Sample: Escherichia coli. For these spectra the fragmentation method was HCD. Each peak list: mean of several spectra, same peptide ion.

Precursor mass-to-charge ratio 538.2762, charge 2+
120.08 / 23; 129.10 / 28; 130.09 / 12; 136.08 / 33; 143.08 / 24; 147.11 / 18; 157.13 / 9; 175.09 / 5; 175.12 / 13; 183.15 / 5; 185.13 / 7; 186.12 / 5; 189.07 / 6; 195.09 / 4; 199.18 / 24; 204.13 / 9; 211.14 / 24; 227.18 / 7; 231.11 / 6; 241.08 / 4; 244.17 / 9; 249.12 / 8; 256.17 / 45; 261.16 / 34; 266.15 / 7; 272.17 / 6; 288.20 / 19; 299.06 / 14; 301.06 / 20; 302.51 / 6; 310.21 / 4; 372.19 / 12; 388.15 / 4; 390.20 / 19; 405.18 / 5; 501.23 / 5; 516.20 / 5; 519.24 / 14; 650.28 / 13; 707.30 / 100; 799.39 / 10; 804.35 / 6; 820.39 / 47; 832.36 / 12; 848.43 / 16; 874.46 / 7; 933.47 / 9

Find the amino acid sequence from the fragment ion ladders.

Precursor (2+) at m/z 538.2762: neutral mass 1074.538 Da.

Starting from water plus a proton (19.018), the y series reads from the C-terminus:
y1 147.11: +128.09 = K
y2 204.13: +57.02 = G
y3 261.16: +57.03 = G
y4 390.20: +129.04 = E
y5 519.24: +129.04 = E
y6 650.28: +131.04 = M
y7 707.30: +57.02 = G
y8 820.39: +113.09 = L/I
y9 933.47: +113.08 = L/I
Step from the last y ion to MH+: 142.08 = tentatively A + A

The b series is read from the N-terminus and starts from a proton (1.007):
b2 143.08: +142.07 = tentatively A + A
b3 256.17: +113.09 = L/I

These steps get as far as {142.07}LLGMEEGGK, leaving the gaps open. Read L as L or I.

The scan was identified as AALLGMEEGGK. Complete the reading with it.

AA accounts for the 142.07 gap (calc. 142.074).
Its calculated mass is 1074.538 Da, and the precursor gives 1074.538.

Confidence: 99%
Fragment annotation: y1 at 147.11 | y2 at 204.13 | y3 at 261.16 | y4 at 390.20 | y5 at 519.24 | y6 at 650.28 | y7 at 707.30 | y8 at 820.39 | y9 at 933.47 | b2 at 143.08 | b3 at 256.17 | y1-18 at 129.10 | y1-17 at 130.09 | y2-18 at 186.12 | y4-18 at 372.19 | y5-18 at 501.23 | int(AL-28) at 157.13 | int(AL) at 185.13 | int(GM) at 189.07 | int(LL-28) at 199.18 | int(LL) at 227.18